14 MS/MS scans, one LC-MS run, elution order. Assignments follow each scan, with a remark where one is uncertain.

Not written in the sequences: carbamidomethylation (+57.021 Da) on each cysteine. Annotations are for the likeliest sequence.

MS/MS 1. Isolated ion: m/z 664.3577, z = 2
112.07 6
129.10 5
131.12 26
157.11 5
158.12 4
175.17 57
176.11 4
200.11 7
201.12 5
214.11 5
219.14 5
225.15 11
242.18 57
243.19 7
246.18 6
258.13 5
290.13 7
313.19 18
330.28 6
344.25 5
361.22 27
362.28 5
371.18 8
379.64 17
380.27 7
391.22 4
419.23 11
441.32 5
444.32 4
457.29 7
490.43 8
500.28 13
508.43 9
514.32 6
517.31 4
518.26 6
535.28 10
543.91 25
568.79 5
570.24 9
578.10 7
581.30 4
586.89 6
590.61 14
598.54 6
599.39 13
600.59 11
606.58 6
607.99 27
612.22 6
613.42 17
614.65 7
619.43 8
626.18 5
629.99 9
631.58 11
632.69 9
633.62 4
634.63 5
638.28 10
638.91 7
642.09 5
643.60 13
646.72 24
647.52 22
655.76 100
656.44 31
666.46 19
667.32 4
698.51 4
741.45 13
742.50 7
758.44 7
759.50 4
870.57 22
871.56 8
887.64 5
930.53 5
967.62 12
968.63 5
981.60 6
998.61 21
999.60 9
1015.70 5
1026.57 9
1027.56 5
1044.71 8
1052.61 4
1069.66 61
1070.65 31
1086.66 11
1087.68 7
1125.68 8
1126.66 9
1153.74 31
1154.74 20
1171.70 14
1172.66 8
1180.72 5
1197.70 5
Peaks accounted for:
- 157.11: y1-H2O
- 175.17: y1
- 214.11: a2
- 225.15: b2-NH3
- 242.18: b2
- 313.19: b3
- 344.25: y3-NH3
- 361.22: y3
- 362.28: y3 M+1
- 441.32: b4
- 444.32: y7++
- 500.28: y4-NH3
- 508.43: y8++
- 517.31: y4
- 543.91: y9++
- 570.24: b5
- 607.99: y10++
- 613.42: y5-NH3
- 655.76: p-H2O++
- 698.51: b6
- 741.45: y6-NH3
- 742.50: y6-NH3 M+1
- 758.44: y6
- 759.50: y6 M+1
- 887.64: y7
- 967.62: b8
- 968.63: b8 M+1
- 1015.70: y8
- 1086.66: y9
- 1087.68: y9 M+1
- 1125.68: a10
- 1153.74: b10
- 1154.74: b10 M+1
- 1197.70: y10-NH3
Proposed peptide: LQAQEQLRGER, almost certain, 99%
Calculated monoisotopic mass: 1326.7004 Da | Observed mass: 1326.701 Da | Stretches of unproven order: G9-E10

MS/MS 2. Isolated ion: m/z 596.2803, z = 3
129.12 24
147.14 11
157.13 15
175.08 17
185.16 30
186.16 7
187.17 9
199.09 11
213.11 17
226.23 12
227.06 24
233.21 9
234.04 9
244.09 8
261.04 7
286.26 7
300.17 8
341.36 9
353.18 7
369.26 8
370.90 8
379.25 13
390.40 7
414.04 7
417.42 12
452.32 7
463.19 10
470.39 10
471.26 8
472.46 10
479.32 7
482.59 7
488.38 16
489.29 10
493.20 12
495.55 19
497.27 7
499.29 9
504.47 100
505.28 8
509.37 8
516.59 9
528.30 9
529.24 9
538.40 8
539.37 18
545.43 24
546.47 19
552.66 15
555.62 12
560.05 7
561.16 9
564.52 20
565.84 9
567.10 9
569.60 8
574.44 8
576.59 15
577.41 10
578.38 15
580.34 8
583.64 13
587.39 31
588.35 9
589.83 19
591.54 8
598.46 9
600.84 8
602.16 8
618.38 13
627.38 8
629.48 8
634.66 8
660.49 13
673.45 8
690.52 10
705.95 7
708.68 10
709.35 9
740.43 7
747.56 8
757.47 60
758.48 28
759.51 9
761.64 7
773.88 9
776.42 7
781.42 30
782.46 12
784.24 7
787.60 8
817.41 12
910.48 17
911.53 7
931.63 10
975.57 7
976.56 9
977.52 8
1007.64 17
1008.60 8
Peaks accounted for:
- 157.13: y1-H2O
- 175.08: y1
- 185.16: a2
- 213.11: b2
- 286.26: y2-NH3
- 341.36: b4
- 417.42: y4
- 452.32: b5-H2O
- 470.39: b5
- 528.30: y5-NH3
- 545.43: y5
- 660.49: y6
- 740.43: y7-NH3
- 757.47: y7
- 758.48: y7 M+1
- 787.60: y15++
Proposed peptide: LVAGEMGQNEPDQGGQR as its M+1 isotope, highly likely, 90%; else (-17.03)-QKPECSVFACEPPVR, less likely, 5%
More than one peptide fits the precursor and some of the fragments.
Calculated monoisotopic mass: 1784.8112 Da | Observed mass: 1785.819 Da (M+1 peak) | Stretches of unproven order: L1-V2, A3-G4, M6-E10, G14-Q16

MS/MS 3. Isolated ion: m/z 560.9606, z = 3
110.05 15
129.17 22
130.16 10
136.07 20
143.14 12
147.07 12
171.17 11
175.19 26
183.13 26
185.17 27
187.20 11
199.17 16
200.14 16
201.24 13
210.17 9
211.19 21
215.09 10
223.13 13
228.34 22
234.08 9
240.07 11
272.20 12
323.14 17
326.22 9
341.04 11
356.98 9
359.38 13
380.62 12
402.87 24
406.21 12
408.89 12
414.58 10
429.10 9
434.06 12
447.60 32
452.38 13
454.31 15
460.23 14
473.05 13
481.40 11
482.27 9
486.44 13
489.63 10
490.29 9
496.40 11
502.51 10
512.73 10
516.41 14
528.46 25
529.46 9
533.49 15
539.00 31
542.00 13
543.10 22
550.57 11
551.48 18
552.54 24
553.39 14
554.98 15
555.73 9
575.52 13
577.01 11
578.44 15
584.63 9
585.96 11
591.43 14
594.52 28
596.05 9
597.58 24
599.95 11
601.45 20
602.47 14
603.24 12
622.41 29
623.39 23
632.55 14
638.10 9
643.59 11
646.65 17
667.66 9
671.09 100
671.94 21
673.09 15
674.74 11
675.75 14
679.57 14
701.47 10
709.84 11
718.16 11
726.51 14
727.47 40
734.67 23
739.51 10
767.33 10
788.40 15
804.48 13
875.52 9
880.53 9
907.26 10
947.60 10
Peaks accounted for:
- 175.19: y1
- 228.34: b2
- 447.60: y13+++
- 552.54: b6
- 646.65: y5
- 671.09: y13++
- 727.47: y14++
- 804.48: y7
Proposed peptide: QVLPGGPLDGTGEERR, almost certain, 99%
Calculated monoisotopic mass: 1679.8591 Da | Observed mass: 1679.860 Da | Stretches of unproven order: Q1-V2, P4-G6, P7-D9, G10-T11, G12-R15

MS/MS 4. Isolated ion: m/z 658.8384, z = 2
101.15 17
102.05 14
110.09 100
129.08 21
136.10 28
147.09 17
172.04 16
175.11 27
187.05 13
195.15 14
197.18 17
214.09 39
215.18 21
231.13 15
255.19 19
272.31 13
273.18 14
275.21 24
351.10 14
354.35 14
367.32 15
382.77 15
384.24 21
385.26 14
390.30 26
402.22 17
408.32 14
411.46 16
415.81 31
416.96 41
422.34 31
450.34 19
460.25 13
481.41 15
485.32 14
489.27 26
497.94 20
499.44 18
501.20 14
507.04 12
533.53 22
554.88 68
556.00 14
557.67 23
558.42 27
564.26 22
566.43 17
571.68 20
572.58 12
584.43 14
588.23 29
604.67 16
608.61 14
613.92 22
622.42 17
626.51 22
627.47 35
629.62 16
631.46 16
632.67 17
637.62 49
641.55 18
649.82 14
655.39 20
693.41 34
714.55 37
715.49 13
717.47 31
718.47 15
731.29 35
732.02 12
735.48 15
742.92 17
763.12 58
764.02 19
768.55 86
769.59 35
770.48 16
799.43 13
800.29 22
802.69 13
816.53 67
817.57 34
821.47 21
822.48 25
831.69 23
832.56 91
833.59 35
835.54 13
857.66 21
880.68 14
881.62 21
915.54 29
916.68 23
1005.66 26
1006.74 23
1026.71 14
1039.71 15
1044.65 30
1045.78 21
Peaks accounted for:
- 147.09: y1
- 172.04: b2
- 255.19: b3-H2O
- 273.18: b3
- 275.21: y3
- 384.24: b4-H2O
- 390.30: y4
- 402.22: b4
- 489.27: y5
- 501.20: b5
- 649.82: p-H2O++
- 717.47: y7
- 718.47: y7 M+1
- 816.53: y8
- 817.57: y8 M+1
- 915.54: y9
- 1044.65: y10
- 1045.78: y10 M+1
Proposed peptide: NGTEVVEVVDAGK, almost certain, 99%
Calculated monoisotopic mass: 1315.6620 Da | Observed mass: 1315.662 Da | Stretches of unproven order: N1-G2, E7-V8, A11-G12

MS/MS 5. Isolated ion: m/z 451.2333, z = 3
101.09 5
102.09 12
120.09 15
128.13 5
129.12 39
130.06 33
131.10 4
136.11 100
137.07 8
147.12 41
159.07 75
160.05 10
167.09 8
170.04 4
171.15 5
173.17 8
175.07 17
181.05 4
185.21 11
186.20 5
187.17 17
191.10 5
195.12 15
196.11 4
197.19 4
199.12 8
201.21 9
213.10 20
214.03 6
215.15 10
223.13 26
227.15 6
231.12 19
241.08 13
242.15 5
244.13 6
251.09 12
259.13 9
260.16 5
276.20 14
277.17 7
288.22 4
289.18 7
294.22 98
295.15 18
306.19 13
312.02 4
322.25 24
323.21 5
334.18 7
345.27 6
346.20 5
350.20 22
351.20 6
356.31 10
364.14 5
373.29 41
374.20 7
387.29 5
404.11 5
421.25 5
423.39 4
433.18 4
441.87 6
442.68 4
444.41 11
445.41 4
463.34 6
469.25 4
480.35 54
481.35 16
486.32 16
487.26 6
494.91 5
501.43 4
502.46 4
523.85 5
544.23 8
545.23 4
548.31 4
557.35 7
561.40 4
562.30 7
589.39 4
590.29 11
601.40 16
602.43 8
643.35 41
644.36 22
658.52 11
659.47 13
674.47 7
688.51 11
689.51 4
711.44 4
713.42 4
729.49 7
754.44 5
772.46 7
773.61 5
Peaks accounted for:
- 136.11: imm. Y
- 175.07: y1
- 187.17: y3++
- 223.13: a2
- 251.09: b2
- 259.13: y2-NH3
- 276.20: y2
- 356.31: y6-H2O++ or y3-NH3
- 364.14: b3
- 373.29: y3
- 374.20: y3 M+1
- 486.32: y4
- 487.26: y4 M+1
- 601.40: y5
- 602.43: y5 M+1
- 729.49: y6
Proposed peptide: SYLSTAQDLPTR, almost certain, 99%
Calculated monoisotopic mass: 1350.6779 Da | Observed mass: 1350.678 Da | Stretches of unproven order: S1-Y2, S4-A6

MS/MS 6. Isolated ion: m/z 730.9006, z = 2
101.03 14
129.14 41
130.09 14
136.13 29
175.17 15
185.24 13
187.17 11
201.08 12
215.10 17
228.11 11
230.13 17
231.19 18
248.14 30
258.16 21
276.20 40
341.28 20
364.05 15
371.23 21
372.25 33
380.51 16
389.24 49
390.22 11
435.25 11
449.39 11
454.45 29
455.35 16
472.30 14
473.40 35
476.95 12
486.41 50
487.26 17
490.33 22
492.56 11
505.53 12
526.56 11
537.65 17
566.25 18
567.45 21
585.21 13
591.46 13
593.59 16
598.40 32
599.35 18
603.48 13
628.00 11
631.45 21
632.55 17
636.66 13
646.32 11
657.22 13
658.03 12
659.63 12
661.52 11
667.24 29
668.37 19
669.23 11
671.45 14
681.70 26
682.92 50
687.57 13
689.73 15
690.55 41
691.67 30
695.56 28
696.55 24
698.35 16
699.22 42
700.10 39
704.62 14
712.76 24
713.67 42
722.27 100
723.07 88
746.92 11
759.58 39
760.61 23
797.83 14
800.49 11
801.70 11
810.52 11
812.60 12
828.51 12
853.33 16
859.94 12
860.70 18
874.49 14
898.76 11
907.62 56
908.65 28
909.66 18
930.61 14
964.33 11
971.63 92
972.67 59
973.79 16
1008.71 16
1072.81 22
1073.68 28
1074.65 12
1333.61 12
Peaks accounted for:
- 101.03: a1
- 175.17: y1
- 248.14: a2
- 258.16: b2-H2O
- 276.20: b2
- 371.23: b3-H2O
- 372.25: b3-NH3
- 380.51: y6++
- 389.24: b3
- 390.22: b3 M+1
- 435.25: y3
- 472.30: b4-H2O
- 473.40: b4-NH3
- 486.41: y8++
- 490.33: b4
- 593.59: y10++
- 631.45: y5
- 722.27: p-H2O++
- 759.58: y6
- 760.61: y6 M+1
- 874.49: y7
- 971.63: y8
- 972.67: y8 M+1
- 1008.71: b9-H2O
- 1072.81: y9
Proposed peptide: QFLTPDKPVM(+15.99)LR, almost certain, 99%
Calculated monoisotopic mass: 1459.7857 Da | Observed mass: 1459.787 Da | Stretches of unproven order: Q1-F2, P8-V9, M10-L11

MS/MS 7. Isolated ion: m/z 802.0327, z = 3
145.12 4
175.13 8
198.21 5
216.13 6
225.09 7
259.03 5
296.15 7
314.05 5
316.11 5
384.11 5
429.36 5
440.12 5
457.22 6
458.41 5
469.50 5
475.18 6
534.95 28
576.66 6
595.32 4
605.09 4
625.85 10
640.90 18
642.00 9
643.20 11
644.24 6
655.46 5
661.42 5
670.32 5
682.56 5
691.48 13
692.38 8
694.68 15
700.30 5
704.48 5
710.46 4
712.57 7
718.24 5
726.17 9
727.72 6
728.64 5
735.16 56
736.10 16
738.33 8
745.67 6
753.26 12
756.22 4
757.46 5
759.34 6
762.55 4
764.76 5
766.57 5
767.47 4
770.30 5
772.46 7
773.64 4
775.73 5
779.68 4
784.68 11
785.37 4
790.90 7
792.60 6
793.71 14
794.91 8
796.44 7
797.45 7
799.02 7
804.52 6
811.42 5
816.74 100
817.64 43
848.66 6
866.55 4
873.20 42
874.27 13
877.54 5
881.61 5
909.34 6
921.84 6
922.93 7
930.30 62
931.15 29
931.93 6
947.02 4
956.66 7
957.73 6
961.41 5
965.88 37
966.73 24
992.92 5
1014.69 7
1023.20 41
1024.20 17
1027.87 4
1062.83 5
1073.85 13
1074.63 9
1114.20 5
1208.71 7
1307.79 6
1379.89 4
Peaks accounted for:
- 145.12: b2
- 175.13: y1
- 259.03: b3
- 475.18: b5
- 534.95: y9++
- 640.90: y11++
- 643.20: b7-NH3
- 644.24: b7-NH3 M+1
- 691.48: y12++
- 735.16: y13++ or y6
- 784.68: b15++
- 816.74: y14++
- 873.20: y15++
- 930.30: y16++
- 965.88: y17++
- 1023.20: y18++
- 1073.85: y19++
Proposed peptide: SGNTDANLYSTPDMTTRYPGSR, almost certain, 99%
Calculated monoisotopic mass: 2403.0761 Da | Observed mass: 2403.076 Da | Stretches of unproven order: S1-G2, Y9-S10, P12-D13, M14-T15, T16-S21

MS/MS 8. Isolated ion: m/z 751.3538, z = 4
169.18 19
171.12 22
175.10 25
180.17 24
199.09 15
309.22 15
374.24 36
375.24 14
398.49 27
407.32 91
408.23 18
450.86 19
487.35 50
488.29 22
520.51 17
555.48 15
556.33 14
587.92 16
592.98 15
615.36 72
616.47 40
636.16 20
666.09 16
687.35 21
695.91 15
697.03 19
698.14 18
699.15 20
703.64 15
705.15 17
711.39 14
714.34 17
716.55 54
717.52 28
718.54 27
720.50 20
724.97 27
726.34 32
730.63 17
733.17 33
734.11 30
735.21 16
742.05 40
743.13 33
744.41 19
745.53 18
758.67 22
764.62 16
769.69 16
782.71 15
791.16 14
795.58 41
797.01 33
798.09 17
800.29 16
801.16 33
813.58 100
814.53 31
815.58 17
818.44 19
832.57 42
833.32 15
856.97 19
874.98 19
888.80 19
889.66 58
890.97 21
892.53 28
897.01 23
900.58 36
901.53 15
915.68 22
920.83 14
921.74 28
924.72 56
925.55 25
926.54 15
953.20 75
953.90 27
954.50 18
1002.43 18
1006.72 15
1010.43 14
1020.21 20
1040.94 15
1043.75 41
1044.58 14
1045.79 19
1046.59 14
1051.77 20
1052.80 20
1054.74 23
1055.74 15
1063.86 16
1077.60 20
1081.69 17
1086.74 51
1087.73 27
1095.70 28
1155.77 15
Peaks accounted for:
- 175.10: y1
- 374.24: y3
- 407.32: y7++
- 487.35: y4
- 488.29: y4 M+1
- 615.36: y5
- 716.55: y6
- 717.52: y6 M+1
- 744.41: b6-H2O
- 797.01: b12++ or b21+++
- 813.58: y7
- 814.53: y7 M+1
- 832.57: b13++
- 900.58: y8
- 901.53: y8 M+1
- 924.72: b15++
- 953.20: b16++
- 1063.86: y19++
- 1095.70: b19++
- 1155.77: y11
Proposed peptide: LMQM(+15.99)IEDRDCM(+15.99)HALAGPTSPTQLAQR, about even, 55%; else LM(+15.99)QMIEDRDCM(+15.99)HALAGPTSPTQLAQR, less likely, 30%; else LM(+15.99)QM(+15.99)IEDRDCMHALAGPTSPTQLAQR, less likely, 15%
Same sequence; the site is what is uncertain.
Observed mass: 3001.386 Da

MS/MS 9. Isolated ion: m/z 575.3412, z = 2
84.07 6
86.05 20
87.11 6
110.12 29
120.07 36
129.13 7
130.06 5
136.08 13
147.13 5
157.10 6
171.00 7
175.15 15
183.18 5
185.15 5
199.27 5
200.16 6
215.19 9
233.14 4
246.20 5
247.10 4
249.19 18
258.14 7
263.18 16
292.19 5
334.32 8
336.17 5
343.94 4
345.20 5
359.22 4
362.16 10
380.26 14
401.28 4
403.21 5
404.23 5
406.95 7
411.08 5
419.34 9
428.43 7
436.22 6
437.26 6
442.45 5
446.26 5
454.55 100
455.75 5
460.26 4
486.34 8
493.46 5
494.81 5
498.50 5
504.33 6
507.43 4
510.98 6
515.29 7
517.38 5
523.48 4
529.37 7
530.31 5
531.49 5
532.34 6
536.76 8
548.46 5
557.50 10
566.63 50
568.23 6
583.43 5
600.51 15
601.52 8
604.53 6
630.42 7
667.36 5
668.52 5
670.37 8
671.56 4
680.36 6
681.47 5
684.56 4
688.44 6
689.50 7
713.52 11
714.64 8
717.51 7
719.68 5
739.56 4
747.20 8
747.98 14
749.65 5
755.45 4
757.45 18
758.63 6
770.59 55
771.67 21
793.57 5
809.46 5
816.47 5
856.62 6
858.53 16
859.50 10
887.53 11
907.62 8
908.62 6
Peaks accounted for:
- 86.05: imm. L/I
- 110.12: imm. H
- 175.15: y1
- 215.19: a2
- 362.16: b3-H2O
- 380.26: b3
- 401.28: y3
- 419.34: b4-H2O
- 454.55: y8++
- 529.37: y4
- 532.34: b5-H2O
- 566.63: p-H2O++
- 583.43: y5-NH3
- 600.51: y5
- 713.52: y6
- 770.59: y7
- 771.67: y7 M+1
- 907.62: y8
- 908.62: y8 M+1
Proposed peptide: ELHGLAQLLR, almost certain, 99%
Calculated monoisotopic mass: 1148.6666 Da | Observed mass: 1148.668 Da | Stretches of unproven order: E1-L2

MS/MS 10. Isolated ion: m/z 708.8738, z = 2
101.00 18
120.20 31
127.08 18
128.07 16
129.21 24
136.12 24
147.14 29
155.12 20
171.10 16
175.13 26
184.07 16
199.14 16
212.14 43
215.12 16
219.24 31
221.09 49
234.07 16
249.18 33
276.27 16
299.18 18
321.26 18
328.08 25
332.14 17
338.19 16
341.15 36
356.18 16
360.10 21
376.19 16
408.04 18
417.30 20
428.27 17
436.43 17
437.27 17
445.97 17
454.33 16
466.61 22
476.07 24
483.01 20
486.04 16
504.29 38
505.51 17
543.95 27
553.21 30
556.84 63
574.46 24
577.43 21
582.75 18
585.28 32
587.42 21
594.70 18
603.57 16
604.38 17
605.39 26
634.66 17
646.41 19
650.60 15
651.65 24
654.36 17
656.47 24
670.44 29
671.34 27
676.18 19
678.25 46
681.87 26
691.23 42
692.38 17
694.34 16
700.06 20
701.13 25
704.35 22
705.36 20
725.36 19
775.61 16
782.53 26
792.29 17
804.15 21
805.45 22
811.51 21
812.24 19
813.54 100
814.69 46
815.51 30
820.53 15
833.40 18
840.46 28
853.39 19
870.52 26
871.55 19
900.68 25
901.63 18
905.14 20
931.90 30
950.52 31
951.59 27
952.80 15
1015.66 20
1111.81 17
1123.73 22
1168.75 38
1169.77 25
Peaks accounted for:
- 120.20: imm. F
- 147.14: y1
- 221.09: a2
- 249.18: b2
- 276.27: y2
- 504.29: y4
- 585.28: y11++ or y5-H2O
- 604.38: b6
- 700.06: p-H2O++
- 813.54: y7
- 814.69: y7 M+1
- 900.68: y8
- 901.63: y8 M+1
- 1168.75: y11
- 1169.77: y11 M+1
Proposed peptide: TFGPNSPIVDIEK, almost certain, 99%
Calculated monoisotopic mass: 1415.7296 Da | Observed mass: 1415.733 Da | Stretches of unproven order: T1-F2, G3-N5, P7-V9, D10-I11

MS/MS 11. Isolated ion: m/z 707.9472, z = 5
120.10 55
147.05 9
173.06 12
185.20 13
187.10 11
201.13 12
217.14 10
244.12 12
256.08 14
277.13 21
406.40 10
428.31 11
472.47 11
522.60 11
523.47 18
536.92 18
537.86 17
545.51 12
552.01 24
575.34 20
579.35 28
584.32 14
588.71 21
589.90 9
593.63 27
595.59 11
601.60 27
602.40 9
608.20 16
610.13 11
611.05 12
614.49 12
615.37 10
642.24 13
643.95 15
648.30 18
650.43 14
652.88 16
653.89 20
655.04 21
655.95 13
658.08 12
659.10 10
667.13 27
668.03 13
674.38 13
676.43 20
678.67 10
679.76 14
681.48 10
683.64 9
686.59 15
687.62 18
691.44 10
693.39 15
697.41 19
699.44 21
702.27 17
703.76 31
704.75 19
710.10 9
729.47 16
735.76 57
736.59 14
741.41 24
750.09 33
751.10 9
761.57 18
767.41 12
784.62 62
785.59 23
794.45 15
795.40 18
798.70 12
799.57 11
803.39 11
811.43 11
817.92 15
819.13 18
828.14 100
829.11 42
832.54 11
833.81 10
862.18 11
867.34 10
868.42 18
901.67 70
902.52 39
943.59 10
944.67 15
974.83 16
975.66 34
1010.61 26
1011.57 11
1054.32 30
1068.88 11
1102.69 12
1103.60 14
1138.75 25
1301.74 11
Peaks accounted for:
- 120.10: imm. F
- 536.92: b9++
- 667.13: b11++
- 729.47: b6
- 735.76: y20+++
- 784.62: y21+++ or y14++
- 794.45: b14++ or y7-NH3
- 811.43: y7
- 828.14: y15++
- 901.67: y16++
- 1010.61: y18++
- 1102.69: y20++
Proposed peptide: REEKGEETLLFPSAFFSSSSERPLPGHESER, highly likely, 90%
Calculated monoisotopic mass: 3534.7015 Da | Observed mass: 3534.700 Da | Stretches of unproven order: R1-E6, E7-L9, L10-F11, P12-S13, A14-F15, S17-L24, P25-R31

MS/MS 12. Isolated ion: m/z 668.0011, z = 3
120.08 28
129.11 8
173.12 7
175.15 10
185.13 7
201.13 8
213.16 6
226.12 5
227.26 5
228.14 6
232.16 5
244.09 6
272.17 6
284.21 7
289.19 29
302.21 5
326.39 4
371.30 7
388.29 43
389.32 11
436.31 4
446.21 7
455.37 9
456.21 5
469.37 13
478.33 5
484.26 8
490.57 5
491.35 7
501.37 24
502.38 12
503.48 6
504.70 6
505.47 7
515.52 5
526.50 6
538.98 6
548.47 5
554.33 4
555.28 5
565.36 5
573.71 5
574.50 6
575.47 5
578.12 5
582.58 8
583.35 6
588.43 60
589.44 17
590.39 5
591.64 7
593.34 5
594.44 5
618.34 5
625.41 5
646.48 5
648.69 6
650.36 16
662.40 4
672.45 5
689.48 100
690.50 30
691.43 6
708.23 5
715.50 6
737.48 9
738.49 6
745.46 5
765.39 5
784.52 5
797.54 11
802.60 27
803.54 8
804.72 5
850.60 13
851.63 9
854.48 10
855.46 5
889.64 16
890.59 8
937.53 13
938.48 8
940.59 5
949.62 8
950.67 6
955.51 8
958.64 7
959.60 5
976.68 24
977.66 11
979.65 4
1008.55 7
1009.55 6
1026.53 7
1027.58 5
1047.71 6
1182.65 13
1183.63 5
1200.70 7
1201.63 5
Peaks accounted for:
- 120.08: imm. F
- 175.15: y1
- 232.16: y2
- 272.17: y3-NH3
- 289.19: y3
- 371.30: y4-NH3
- 388.29: y4
- 389.32: y4 M+1
- 446.21: b4
- 501.37: y5
- 588.43: y6
- 589.44: y6 M+1
- 593.34: b5
- 650.36: b6
- 672.45: y7-NH3
- 689.48: y7
- 690.50: y7 M+1
- 784.52: y8-H2O
- 797.54: b7
- 802.60: y8
- 803.54: y8 M+1
- 854.48: b8
- 855.46: b8 M+1
- 889.64: y9
- 890.59: y9 M+1
- 937.53: b9-H2O
- 955.51: b9
- 976.68: y10
- 977.66: y10 M+1
- 1008.55: b10-H2O
- 1026.53: b10
- 1027.58: b10 M+1
- 1047.71: y11
- 1182.65: b12-H2O
- 1183.63: b12-H2O M+1
- 1200.70: b12
- 1201.63: b12 M+1
Proposed peptide: DKSDFGFGTASSLTSLVGGR, almost certain, 99%
Calculated monoisotopic mass: 2000.9803 Da | Observed mass: 2000.981 Da | Stretches of unproven order: D1-D4

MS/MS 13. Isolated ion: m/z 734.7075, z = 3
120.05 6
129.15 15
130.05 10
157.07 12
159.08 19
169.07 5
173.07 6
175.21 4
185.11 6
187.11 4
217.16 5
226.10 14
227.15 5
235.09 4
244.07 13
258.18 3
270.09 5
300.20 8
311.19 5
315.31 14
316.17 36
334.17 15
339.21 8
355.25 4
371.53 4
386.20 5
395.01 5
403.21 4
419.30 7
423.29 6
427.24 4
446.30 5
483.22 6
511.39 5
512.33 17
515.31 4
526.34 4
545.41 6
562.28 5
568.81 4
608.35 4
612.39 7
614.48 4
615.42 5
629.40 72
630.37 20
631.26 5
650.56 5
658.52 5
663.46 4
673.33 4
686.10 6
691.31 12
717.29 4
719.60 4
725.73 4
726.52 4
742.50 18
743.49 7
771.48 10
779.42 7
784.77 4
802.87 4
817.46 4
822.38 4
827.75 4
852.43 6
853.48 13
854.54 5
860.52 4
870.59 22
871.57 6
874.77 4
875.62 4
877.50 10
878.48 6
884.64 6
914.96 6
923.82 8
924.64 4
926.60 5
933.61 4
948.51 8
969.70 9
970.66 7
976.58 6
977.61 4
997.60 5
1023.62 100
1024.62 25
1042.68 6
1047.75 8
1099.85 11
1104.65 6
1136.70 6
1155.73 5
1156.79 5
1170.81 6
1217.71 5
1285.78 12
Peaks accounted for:
- 129.15: a2 or y1-H2O
- 157.07: b2
- 159.08: imm. W
- 226.10: b3-H2O
- 244.07: b3
- 315.31: y5++
- 339.21: b4-H2O
- 403.21: y3
- 629.40: y5
- 630.37: y5 M+1
- 742.50: y6
- 743.49: y6 M+1
- 771.48: b8-H2O
- 853.48: y7-NH3
- 854.54: y7-NH3 M+1
- 870.59: y7
- 871.57: y7 M+1
- 969.70: y8
- 1023.62: y17++
- 1155.73: y9
Proposed peptide: GVSLPATYEEWVQLPEQQK, almost certain, 99%
Calculated monoisotopic mass: 2201.1004 Da | Observed mass: 2201.101 Da | Stretches of unproven order: G1-V2, L4-E10, P15-E16, Q17-K19

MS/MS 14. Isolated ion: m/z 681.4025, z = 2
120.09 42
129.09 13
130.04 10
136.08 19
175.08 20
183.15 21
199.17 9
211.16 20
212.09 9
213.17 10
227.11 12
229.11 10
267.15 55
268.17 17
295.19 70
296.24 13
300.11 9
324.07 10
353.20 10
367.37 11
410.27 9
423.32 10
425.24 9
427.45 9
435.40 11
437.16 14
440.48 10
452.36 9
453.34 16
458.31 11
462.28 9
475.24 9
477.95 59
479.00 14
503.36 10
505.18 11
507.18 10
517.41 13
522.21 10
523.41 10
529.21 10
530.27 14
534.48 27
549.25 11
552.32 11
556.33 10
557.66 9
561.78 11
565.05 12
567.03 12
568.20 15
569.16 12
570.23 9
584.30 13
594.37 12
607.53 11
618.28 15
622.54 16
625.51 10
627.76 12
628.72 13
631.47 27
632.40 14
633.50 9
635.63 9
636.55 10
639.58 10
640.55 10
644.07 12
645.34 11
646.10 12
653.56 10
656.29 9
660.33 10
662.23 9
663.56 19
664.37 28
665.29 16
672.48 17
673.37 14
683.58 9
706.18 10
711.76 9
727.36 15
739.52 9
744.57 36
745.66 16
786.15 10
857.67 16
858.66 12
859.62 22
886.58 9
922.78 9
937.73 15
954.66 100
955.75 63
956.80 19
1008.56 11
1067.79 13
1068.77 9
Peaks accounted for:
- 175.08: y1
- 267.15: a2
- 295.19: b2
- 477.95: y9++
- 505.18: b4
- 530.27: y5
- 618.28: b5
- 631.47: y6
- 632.40: y6 M+1
- 672.48: p-H2O++
- 744.57: y7
- 745.66: y7 M+1
- 857.67: y8
- 858.66: y8 M+1
- 954.66: y9
- 955.75: y9 M+1
- 1067.79: y10
- 1068.77: y10 M+1
Proposed peptide: FFLPLLTNAAVR, almost certain, 99%
Calculated monoisotopic mass: 1360.7867 Da | Observed mass: 1360.790 Da | Stretches of unproven order: N8-V11

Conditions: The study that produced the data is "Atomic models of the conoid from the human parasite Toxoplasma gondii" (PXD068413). The sample was sourced from Toxoplasma gondii. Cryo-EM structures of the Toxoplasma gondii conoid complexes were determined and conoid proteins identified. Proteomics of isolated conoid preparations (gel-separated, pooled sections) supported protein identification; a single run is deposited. Digested with trypsin. The peptides were measured on Orbitrap Eclipse. Fragment masses are of low resolution, good to about 0.5 m/z.